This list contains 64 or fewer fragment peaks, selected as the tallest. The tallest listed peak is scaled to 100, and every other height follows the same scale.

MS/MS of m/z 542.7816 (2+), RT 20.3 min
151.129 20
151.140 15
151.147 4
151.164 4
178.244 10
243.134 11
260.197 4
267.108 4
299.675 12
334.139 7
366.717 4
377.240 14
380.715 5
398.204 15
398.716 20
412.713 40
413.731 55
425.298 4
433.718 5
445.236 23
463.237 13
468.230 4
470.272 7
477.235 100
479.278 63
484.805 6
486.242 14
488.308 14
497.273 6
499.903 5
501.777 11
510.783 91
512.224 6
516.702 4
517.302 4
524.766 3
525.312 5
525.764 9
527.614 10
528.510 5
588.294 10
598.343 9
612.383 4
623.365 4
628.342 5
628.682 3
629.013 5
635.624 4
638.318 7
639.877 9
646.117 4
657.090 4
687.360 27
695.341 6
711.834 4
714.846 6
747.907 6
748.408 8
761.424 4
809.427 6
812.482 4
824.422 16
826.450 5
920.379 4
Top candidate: GRM[Oxidation]VQVHEL (99%)
Calculated monoisotopic mass: 1083.5495 Da
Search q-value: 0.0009
Neutral mass: 1083.549 Da
Labelled peaks:
  243.134 y2-H2O
  398.204 y3
  412.713 b7(2+)
  468.230 b8-H2O(2+)
  477.235 b8(2+)
  497.273 y4
  510.783 p-CH4SO(2+)
  588.294 b5
  623.365 b6-CH4SO
  687.360 b6
  824.422 b7

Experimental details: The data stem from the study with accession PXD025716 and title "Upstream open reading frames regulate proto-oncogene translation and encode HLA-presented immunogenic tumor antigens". Sample: Homo sapiens. Immunopeptidome study searching for HLA class I ligands derived from upstream open reading frames (uORFs) in malignant and benign tissues to find tumor-associated antigens. This deposit holds only benign CD34-enriched hematopoietic progenitor cells from five donors, each measured in 3 to 5 technical replicate injections. Recorded for this sample: material: CD34-enriched hematopoietic progenitor cells from mobilized blood; clinical group: benign (no hematological malignancy); extract: HLA class I peptides (W6/32 immunoaffinity); method: nano-LC-MS/MS, Orbitrap Fusion Lumos, CID, positive. Digestion: none; peptides measured without protease treatment. Tandem mass spectra were obtained by CID.